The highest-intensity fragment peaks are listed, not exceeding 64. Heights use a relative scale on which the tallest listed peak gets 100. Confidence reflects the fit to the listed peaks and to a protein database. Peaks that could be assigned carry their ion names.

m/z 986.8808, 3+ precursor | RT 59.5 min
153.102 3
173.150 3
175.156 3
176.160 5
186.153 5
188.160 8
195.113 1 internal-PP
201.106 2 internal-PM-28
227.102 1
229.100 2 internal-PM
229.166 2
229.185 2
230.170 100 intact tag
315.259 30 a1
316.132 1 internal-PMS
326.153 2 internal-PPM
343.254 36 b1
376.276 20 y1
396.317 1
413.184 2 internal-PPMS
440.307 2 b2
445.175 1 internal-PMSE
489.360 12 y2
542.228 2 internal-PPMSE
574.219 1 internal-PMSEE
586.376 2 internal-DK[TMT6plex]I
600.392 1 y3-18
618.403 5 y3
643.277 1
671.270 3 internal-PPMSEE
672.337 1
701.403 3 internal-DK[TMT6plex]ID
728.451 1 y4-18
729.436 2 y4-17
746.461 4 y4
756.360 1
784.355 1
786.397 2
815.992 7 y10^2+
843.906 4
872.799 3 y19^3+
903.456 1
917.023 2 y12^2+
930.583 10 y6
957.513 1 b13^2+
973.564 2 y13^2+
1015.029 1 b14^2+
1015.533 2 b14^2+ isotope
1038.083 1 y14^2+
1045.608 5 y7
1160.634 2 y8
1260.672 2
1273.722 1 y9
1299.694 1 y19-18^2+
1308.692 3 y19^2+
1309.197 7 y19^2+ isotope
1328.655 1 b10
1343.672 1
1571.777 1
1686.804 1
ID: [TMT6plex]-LPPMSEELSDK[TMT6plex]IDDLAQEIK[TMT6plex]
Reliability: very high, 99%
Chemical formula: C122[13C]12H223N26[15N]3O42S; Error: -1.2 ppm; Intensity explained: 85%; Observed mass: 2957.621 Da

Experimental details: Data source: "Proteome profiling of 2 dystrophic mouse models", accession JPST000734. The sample was prepared from Mus musculus. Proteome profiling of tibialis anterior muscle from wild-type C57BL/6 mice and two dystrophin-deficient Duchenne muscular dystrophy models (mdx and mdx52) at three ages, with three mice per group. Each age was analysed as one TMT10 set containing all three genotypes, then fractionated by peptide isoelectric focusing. Recorded for this sample: strain: C57BL/6 background; material: tibialis anterior muscle; health: mixed: healthy and Duchenne muscular dystrophy models; time: 80 weeks of age; multiplexed genotypes: wild type, mdx, mdx52 (3 mice each); fraction: IEF fraction 23. Proteolytic enzyme: trypsin. Which instrument and fragmentation? Q Exactive and HCD.